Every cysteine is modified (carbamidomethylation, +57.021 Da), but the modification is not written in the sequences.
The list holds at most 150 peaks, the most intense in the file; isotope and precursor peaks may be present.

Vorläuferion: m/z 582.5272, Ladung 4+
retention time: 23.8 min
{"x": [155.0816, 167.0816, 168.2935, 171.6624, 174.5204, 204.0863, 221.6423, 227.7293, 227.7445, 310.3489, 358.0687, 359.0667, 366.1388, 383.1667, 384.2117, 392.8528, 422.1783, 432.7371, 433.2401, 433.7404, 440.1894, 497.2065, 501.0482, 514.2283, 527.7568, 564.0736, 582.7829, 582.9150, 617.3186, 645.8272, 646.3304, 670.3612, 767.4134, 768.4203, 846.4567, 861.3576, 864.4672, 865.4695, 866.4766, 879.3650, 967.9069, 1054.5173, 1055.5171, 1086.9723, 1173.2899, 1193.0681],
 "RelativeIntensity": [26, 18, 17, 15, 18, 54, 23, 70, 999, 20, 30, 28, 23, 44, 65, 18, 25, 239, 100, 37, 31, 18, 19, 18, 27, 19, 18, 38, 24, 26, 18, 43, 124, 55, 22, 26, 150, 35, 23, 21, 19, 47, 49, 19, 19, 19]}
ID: GGGGPGGGGPGGGGASGGPSQPPGGGGPGIR
Probability correct: 90%
Modified residues: none | Elemental formula: C94H147N35O35 | Calculated mass: 2326.0799 Da | Mass error: -0.1 ppm | Explained intensity: 40% | Cleavages seen: 10 of 30 | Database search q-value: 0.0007 | Stretches of unproven order: G1-G6, G9-G14, A15-S16, G18-Q21, P28-R31
Peak assignments:
ion	m/z
y4++	221.6423
b6	383.1667
y9++	384.2117
b7-H2O	422.1783
y10++	432.7371
y10++ iso1	433.2401
y10++ iso2	433.7404
b7	440.1894
b8	497.2065
y14++	617.3186
y15++	645.8272
y15++ iso1	646.3304
y8	670.3612
y9	767.4134
y9 iso1	768.4203
b14-H2O	861.3576
y10	864.4672
y10 iso1	865.4695
y10 iso2	866.4766
b14	879.3650

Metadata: Proteins were proteolysed with trypsin. Fragmentation type: HCD.